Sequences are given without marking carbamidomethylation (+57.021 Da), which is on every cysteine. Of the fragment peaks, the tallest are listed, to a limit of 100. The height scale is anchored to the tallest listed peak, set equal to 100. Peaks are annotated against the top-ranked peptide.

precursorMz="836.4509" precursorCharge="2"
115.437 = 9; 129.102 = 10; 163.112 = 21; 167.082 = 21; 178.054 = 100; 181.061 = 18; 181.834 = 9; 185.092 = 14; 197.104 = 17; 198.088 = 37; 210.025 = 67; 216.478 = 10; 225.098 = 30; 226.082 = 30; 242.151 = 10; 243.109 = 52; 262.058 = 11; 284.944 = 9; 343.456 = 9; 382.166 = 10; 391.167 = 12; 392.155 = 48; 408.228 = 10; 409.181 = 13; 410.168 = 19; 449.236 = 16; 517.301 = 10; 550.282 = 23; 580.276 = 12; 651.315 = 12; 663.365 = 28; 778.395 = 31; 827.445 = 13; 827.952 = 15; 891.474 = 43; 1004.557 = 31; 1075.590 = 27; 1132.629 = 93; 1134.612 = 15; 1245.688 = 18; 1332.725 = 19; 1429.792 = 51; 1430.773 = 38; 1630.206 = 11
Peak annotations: 449.236 is y4, 550.282 is y5, 663.365 is y6, 778.395 is y7, 891.474 is y8, 1004.557 is y9, 1075.590 is y10, 1132.629 is y11, 1245.688 is y12, 1332.725 is y13, 1429.792 is y14, 243.109 is b2, 129.102 is y1-H2O, 225.098 is b2-H2O, 226.082 is b2-NH3, 409.181 is b4-H2O, 410.168 is b4-NH3, 580.276 is b6-NH3, 651.315 is b7-NH3, 827.445 is precursor-H2O^2, 827.952 is precursor-NH3^2, 167.082 is int. PS-H2O, 185.092 is int. PS, 242.151 is int. IGA
Likeliest peptide: QNPSIGAIIDLTNTSK (99%)
Modified residues: none; Chemical formula: C71H122N20O26; Calculated mass: 1670.8839 Da; Error: +2.0 ppm; Intensity explained: 57%; Bond coverage: 11 of 15; Observed mass: 1670.887 Da; Order taken from the database: Q1-N2, N13-K16

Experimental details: The peptides result from digestion with trypsin. Fragmentation was carried out by HCD, with Q Exactive as the instrument.